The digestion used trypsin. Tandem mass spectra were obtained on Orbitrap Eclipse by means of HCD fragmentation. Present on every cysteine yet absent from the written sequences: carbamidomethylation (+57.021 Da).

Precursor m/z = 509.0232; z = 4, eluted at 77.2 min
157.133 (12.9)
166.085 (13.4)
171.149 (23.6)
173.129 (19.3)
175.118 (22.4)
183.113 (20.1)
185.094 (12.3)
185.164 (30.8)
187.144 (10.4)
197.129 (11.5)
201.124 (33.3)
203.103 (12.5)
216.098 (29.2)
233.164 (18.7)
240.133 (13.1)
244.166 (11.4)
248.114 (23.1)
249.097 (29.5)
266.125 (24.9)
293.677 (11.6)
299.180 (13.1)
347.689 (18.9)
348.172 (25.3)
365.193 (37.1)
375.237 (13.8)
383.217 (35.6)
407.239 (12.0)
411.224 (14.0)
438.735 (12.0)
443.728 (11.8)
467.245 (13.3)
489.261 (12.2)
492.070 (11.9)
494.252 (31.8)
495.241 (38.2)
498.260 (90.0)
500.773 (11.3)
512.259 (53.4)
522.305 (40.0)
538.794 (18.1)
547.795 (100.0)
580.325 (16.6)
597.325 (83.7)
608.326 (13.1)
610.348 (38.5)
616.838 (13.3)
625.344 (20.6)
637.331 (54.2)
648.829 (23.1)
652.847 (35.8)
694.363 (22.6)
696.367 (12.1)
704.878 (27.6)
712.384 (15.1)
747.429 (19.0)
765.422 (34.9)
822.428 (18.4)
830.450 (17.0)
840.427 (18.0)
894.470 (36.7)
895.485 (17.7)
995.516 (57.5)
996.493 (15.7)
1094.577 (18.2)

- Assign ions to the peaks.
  {"175.118": "y1", "375.237": "y3", "522.305": "y4", "637.331": "y5", "765.422": "y6", "383.217": "y6^2+", "894.470": "y7", "995.516": "y8", "498.260": "y8^2+", "1094.577": "y9", "547.795": "y9^2+", "597.325": "y10^2+", "704.878": "y12^2+", "266.125": "b2", "365.193": "b3", "512.259": "b4", "625.344": "b5", "712.384": "b6", "840.427": "b7", "747.429": "y6-H2O", "438.735": "y7-H2O^2+", "489.261": "y8-H2O^2+", "538.794": "y9-H2O^2+", "652.847": "y11-NH3^2+", "696.367": "y12-NH3^2+", "248.114": "b2-H2O", "249.097": "b2-NH3", "348.172": "b3-NH3", "494.252": "b4-H2O", "495.241": "b4-NH3", "608.326": "b5-NH3", "694.363": "b6-H2O", "347.689": "b6-H2O^2+", "822.428": "b7-H2O", "173.129": "int. IS-CO", "183.113": "int. IS-H2O", "201.124": "int. IS", "216.098": "int. SQ"}

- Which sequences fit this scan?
  QHVFISQVVTEKDFLSR, 99%

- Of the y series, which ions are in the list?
  y1, y3, y4, y5, y6, y7, y8, y9, y10 and y12.

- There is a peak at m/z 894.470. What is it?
  m/z 894.470: y7, the last 7 residues (EKDFLSR), charge 1+.

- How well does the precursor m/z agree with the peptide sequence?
  Compared with the calculated m/z (509.0258), the error amounts to -5.1 ppm.

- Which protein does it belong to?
  Protein transport protein Sec31A (Sec31a, A0A9J7KCA8), residues 425 to 441 (shared; other genes: 1).